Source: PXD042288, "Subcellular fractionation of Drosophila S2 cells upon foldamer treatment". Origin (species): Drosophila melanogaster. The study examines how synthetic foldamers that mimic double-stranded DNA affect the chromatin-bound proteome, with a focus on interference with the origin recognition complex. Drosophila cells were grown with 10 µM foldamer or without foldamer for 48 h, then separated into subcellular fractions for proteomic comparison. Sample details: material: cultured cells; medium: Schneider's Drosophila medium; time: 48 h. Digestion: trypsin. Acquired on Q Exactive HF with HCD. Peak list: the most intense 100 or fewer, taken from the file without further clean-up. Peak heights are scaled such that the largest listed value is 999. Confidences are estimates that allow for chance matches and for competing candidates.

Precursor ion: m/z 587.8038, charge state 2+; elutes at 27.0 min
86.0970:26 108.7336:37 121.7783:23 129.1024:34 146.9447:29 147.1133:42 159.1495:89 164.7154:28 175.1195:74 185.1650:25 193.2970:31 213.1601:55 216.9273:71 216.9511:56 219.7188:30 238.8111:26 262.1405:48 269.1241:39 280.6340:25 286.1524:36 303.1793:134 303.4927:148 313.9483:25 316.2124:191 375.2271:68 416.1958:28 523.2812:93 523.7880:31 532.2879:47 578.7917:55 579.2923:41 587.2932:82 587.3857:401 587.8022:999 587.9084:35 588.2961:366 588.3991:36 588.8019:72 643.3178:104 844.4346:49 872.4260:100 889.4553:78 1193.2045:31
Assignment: ERFVPNEQR
Confidence: 0.99
Runners-up: none close
Mods: none | Molecular formula: C50H79N17O16 | Mass error: +3.4 ppm | Cleavages seen: 5 of 8 | Protein: Large ribosomal subunit protein eL6 (RpL6, Q9V9W3) | Position in protein: 209-217 | Measured neutral mass: 1173.593 Da
Explained peaks: 175.1195: y1+; 303.1793: y2+; 643.3178: y5+; 889.4553: y7+; 523.2812: y8++; 286.1524: b2+; 532.2879: b4+; 872.4260: b7+; 269.1241: b2-NH3+; 416.1958: b3-NH3+; 844.4346: a7+; 578.7917: precursor-H2O++; 587.8022: precursor++; 523.7880: y8++ isotope; 579.2923: precursor-H2O++ isotope